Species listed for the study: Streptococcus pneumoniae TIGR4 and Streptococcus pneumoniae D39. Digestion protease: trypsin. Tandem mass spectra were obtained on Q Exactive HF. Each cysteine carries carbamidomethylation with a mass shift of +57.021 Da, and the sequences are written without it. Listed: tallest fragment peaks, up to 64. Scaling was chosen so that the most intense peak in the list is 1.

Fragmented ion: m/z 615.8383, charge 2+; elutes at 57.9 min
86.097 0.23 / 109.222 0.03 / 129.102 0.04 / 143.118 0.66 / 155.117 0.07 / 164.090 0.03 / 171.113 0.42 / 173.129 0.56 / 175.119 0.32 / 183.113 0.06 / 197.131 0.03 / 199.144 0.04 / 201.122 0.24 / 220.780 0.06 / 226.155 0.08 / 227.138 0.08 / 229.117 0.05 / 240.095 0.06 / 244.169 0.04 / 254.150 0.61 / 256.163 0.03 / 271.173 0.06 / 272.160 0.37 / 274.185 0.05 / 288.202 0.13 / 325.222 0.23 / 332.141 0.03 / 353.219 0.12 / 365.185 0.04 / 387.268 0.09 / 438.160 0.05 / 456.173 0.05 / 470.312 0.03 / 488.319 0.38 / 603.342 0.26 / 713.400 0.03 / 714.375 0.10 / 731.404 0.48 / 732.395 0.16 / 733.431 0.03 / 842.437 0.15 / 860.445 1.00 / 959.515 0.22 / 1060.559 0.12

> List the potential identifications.
GLTVEQDTVLR
Probability correct: 99%

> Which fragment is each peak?
  86.097 imm(L/I)
  143.118 a2
  171.113 b2
  173.129 internal TV-CO
  175.119 y1
  183.113 internal TV-H2O
  201.122 internal TV
  229.117 internal VE
  244.169 a3
  254.150 b3-H2O
  271.173 y2-NH3
  272.160 b3
  288.202 y2
  353.219 b4-H2O
  387.268 y3
  470.312 y4-H2O
  488.319 y4
  603.342 y5
  713.400 y6-H2O
  714.375 y6-NH3
  731.404 y6
  842.437 y7-H2O
  860.445 y7
  959.515 y8
  1060.559 y9